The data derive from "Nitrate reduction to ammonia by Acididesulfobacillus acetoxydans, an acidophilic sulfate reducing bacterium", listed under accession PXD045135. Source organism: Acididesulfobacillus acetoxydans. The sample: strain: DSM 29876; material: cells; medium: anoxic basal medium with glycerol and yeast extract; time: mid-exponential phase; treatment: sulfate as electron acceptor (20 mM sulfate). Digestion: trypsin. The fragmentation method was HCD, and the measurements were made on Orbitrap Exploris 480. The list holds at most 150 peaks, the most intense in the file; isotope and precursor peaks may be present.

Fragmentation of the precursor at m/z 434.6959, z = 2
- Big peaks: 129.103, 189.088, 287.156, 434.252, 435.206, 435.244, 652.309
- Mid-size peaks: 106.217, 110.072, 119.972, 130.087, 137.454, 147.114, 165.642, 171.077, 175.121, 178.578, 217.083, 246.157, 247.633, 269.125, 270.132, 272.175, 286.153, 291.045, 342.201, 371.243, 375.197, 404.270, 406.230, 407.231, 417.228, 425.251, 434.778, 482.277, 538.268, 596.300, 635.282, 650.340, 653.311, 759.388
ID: SENYEAR
Reliability: high, 99%
Mods: none
Molecular formula: C35H53N11O15
Cleavages seen: 5 of 6
Protein match: Bifunctional enzyme IspD/IspF (ispDF, A0A8S0W1W6)
Species: Acididesulfobacillus acetoxydans
Fragment ions:
m/z 175.121: y1
m/z 189.088: a2
m/z 217.083: b2
m/z 246.157: y2
m/z 375.197: y3
m/z 538.268: y4
m/z 635.282: y5-NH3
m/z 652.309: y5
m/z 653.311: y5 iso1